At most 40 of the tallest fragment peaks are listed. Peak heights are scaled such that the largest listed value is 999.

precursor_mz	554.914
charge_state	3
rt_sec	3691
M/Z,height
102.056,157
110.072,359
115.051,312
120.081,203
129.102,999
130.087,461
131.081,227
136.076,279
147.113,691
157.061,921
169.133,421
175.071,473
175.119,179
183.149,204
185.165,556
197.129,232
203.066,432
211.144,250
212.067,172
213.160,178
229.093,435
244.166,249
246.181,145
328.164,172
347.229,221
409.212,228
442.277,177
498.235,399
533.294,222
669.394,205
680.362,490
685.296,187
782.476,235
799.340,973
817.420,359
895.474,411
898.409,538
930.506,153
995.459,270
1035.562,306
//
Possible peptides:
1. SDGDNEDLHFADTVK	very strong, 99%
Modified residues: none | Calculated mass: 1661.7169 Da | Share of listed intensity explained: 40% | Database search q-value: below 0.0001 | From protein: Fumarate reductase flavoprotein subunit (frdA, A0AAI8MPC7) | Location: 61-75 | Protein's organism: Helicobacter cinaedi | Neutral mass: 1661.720 Da
Annotated peaks:
immonium E 102.056
immonium H 110.072
immonium F 120.081
y1-18 129.102
y1-17 130.087
y1 147.113
a2 175.071
b2 203.066
y2 246.181
y3 347.229
y7^2+ 409.212
y5 533.294
y6 680.362
y7 817.420
y8 930.506

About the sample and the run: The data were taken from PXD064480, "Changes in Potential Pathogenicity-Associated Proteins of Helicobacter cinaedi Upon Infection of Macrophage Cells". Organism(s): Helicobacter cinaedi CCUG 18818 = ATCC BAA-847. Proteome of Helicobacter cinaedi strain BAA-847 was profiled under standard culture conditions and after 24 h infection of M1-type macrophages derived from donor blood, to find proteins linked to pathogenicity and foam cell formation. Experimental condition: strain: ATCC BAA-847. Protease: trypsin. Source instrument: Q Exactive HF.